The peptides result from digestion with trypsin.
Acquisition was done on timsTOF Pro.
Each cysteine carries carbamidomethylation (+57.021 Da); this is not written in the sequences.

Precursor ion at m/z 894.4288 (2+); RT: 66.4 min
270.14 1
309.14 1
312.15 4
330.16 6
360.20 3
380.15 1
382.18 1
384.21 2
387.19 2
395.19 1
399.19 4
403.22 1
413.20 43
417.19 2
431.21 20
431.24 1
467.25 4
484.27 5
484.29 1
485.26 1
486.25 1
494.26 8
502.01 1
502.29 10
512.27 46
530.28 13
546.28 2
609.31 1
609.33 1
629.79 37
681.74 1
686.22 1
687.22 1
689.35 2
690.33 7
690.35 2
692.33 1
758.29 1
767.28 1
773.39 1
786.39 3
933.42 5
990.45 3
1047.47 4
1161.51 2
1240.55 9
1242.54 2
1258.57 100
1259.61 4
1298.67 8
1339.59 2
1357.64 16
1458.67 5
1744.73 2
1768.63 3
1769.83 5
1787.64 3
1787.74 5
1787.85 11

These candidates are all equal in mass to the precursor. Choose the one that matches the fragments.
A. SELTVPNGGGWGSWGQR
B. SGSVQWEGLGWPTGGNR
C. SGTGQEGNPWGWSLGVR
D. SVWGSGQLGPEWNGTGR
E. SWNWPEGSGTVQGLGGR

SELTVPNGGGWGSWGQR, choice A. Count the b and y ions that match: 15 for A, 0 for B, 1 for C, 1 for D and 0 for E.

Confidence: very high
Assignments:
360.20 → y3
546.28 → y4
690.33 → y6
933.42 → y8
990.45 → y9
1047.47 → y10
1161.51 → y11
1258.57 → y12
629.79 → y12(2+)
1357.64 → y13
1458.67 → y14
786.39 → y15(2+)
330.16 → b3
431.21 → b4
530.28 → b5
1240.55 → y12-H2O
312.15 → b3-H2O
413.20 → b4-H2O
512.27 → b5-H2O
403.22 → a4
502.29 → a5
1787.85 → precursor